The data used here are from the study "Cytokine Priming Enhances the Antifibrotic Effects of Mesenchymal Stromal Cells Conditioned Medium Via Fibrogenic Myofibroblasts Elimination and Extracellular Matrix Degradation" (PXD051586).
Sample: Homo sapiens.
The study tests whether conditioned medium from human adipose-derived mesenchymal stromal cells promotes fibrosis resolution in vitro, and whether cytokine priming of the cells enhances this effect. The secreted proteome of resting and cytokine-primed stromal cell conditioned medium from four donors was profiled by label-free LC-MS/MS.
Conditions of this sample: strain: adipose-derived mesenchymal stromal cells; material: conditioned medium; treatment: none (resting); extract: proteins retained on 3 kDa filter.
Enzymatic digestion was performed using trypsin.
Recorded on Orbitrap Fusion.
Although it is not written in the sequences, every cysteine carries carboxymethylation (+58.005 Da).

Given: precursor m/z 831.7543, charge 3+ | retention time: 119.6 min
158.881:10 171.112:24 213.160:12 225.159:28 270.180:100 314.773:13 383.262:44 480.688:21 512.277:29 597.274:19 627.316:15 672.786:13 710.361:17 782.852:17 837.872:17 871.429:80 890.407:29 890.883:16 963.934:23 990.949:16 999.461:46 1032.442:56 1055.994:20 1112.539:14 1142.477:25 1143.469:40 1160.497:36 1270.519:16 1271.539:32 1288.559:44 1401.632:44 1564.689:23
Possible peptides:
1. GLVLIAFSQYLQQCPFDEHVK	confident, 99%
Elemental formula: C115H173N27O33S
Matched intensity: 84%
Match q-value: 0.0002
Protein: Albumin (ALB, P02769)
Protein's organism: Bos taurus
Precursor neutral mass: 2492.241 Da
Order not fixed by the main ion series: G1-L2, S8-Q9, P15-F16, E18-K21
Peak annotations: 171.112 b2, 213.160 internal LV, 270.180 b3, 383.262 b4, 512.277 y4, 627.316 y5, 782.852 y12++, 837.872 y13-H2O++, 871.429 y7, 890.407 y14++, 963.934 y15++, 990.949 y16-NH3++, 999.461 y16++, 1032.442 y8, 1055.994 y17++, 1112.539 y18++, 1142.477 y9-H2O, 1143.469 y9-NH3, 1160.497 y9, 1271.539 y10-NH3, 1288.559 y10, 1401.632 y11, 1564.689 y12